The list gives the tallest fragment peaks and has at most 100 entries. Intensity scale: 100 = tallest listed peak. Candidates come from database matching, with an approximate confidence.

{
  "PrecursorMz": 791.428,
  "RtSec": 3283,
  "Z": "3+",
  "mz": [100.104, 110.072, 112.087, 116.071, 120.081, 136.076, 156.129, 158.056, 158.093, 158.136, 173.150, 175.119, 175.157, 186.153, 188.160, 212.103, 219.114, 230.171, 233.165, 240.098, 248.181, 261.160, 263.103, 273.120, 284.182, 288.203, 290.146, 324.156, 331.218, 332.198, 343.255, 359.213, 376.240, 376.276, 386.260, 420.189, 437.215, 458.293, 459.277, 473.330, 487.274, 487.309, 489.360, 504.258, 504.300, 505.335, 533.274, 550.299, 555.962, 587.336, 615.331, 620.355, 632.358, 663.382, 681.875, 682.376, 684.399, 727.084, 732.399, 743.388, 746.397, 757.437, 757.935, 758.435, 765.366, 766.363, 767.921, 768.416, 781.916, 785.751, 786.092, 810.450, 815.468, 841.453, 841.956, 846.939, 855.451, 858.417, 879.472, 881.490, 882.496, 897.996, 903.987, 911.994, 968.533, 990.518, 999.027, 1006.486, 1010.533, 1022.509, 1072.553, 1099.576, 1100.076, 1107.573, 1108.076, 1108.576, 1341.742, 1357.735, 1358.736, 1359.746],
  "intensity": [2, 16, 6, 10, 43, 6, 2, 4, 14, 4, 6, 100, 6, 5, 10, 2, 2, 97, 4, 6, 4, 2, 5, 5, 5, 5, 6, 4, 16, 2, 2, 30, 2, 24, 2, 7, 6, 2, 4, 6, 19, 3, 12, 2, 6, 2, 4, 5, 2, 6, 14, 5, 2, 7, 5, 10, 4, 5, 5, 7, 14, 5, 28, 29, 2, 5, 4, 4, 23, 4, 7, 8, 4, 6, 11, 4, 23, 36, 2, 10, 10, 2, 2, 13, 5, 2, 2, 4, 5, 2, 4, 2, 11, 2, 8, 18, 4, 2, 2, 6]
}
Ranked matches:
1. [TMT6plex]-EQIEEFK[TMT6plex]EAFLLFDR 90%
Modified residues: a TMT 6/10/11-plex tag on the N-terminus and a TMT 6/10/11-plex tag on K7 | Formula: C105[13C]8H172N22[15N]2O31 | Theoretical neutral mass: 2371.2829 Da | Matched intensity: 61% | Backbone bonds with an ion: 12 of 14 | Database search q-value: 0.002 | Protein: Myosin light chain 3 (Myl3, P09542) | Species: Mus musculus
Annotated peaks:
y1	175.12
y2	290.15
y3	437.22
y3^2	219.11
y4	550.30
y5	663.38
y5^2	332.20
y6	810.45
y7	881.49
y8	1010.53
y9^2	684.40
y10^2	757.94
b1	359.21
b2	487.27
b8^2	746.40
b9^2	781.92
b10^2	855.45
b11^2	911.99
b12^2	968.53
b14^2	1099.58
y1-17	158.09
y2-17	273.12
y3-17	420.19
y4-17	533.27
y14-17^2	999.03
b10-17^2	846.94
a1	331.22
a2	459.28
precursor-17^3	785.75
int(FL-28)	233.17
int(FL)	261.16
int(FD)	263.10
int(K[TMT6plex]E)	487.31
int(FK[TMT6plex])	505.34
Imm-R-17	112.09
Imm-F	120.08
cleaved tag	230.17
y10^2 iso1	758.44
precursor-17^3 iso1	786.09
y7 iso1	882.50

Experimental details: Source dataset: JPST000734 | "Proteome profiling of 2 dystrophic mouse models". Taxon: Mus musculus. Recorded for this sample: strain: C57BL/6 background; material: tibialis anterior muscle; health: mixed: healthy and Duchenne muscular dystrophy models; multiplexed genotypes: wild type, mdx, mdx52 (3 mice each); fraction: IEF fraction 36. The protease used was trypsin. The spectra come from Q Exactive, and fragmentation was by HCD.